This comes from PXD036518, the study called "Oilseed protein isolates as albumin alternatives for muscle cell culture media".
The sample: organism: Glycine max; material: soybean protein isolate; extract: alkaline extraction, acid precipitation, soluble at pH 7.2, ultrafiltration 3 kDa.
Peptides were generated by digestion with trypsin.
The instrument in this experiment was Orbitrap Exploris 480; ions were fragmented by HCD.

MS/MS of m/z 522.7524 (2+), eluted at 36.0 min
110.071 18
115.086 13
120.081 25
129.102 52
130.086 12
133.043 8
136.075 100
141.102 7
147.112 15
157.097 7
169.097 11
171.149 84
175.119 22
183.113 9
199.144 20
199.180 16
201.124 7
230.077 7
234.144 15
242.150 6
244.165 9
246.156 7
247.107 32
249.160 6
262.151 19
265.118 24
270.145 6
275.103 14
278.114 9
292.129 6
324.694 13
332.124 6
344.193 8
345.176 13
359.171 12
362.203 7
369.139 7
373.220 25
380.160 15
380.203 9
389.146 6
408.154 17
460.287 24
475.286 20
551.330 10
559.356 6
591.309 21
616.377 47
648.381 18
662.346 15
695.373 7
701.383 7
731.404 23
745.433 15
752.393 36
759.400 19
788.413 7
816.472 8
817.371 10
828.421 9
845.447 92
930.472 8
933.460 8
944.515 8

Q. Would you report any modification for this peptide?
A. No modifications to list.

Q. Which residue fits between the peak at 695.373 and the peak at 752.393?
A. They sit 57.020 apart, and that matches glycine (G) (residue mass 57.021).

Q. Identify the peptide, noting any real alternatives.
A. EYGGYLQSK
Match confidence: confident
Also possible: none in contention

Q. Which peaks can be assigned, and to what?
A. 129.102 [y1-H2O], 130.086 [y1-NH3], 136.075 [immonium Y], 147.112 [y1], 234.144 [y2], 265.118 [a2], 275.103 [b2-H2O], 278.114 [internal-YGG], 332.124 [b3-H2O], 344.193 [y3-H2O], 345.176 [y3-NH3], 362.203 [y3], 389.146 [b4-H2O], 475.286 [y4], 695.373 [y6], 752.393 [y7]

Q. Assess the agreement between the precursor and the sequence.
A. Referenced to the computed m/z of 522.7535, the error is -2.0 ppm.

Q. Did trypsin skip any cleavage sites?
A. None.

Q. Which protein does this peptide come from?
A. Oleosin G (LOC107904643, A0A1U8JE88, Gossypium hirsutum), residues 152 to 160 (other genes whose proteins hold it: 5).